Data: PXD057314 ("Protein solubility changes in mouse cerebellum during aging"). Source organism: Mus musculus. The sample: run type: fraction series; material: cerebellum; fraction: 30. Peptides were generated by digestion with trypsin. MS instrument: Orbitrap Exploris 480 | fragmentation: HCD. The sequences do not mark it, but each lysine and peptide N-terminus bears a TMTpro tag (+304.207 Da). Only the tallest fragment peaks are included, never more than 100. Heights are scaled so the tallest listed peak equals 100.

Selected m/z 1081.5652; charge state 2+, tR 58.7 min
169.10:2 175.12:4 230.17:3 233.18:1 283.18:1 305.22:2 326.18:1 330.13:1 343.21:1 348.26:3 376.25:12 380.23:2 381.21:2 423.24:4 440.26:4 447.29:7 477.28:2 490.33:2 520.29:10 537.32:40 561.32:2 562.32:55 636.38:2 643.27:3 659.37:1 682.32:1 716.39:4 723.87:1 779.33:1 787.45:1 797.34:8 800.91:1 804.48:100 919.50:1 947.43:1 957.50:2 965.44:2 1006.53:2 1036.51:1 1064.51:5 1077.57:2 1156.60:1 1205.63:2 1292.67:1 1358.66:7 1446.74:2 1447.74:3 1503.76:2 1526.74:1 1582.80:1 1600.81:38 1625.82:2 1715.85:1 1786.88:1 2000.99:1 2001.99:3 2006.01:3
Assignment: AADPGPGSGAASDPAVPPPAR
Confidence: very strong
Mods: only the fixed ones | Calculated mass: 2161.1088 Da | Precursor error: +3.2 ppm | Share of listed intensity explained: 88% | Observed mass: 2161.116 Da
Peak identities:
169.10	PA internal
175.12	y1
305.22	cleaved tag
326.18	y3-NH3
343.21	y3
348.26	a1
376.25	b1
423.24	y4-NH3
440.26	y4
447.29	b2
520.29	y5-NH3
537.32	y5
562.32	b3
636.38	y6
659.37	b4
716.39	b5
723.87	y16++
787.45	y8-NH3
800.91	y18++
804.48	y8
919.50	y9
957.50	b8
1006.53	y10
1077.57	y11
1156.60	b11
1205.63	y13
1292.67	y14
1358.66	b13
1446.74	y16
1447.74	y16 isotope
1503.76	y17
1526.74	b15
1582.80	y18-H2O
1600.81	y18
1625.82	b16
1715.85	y19
1786.88	y20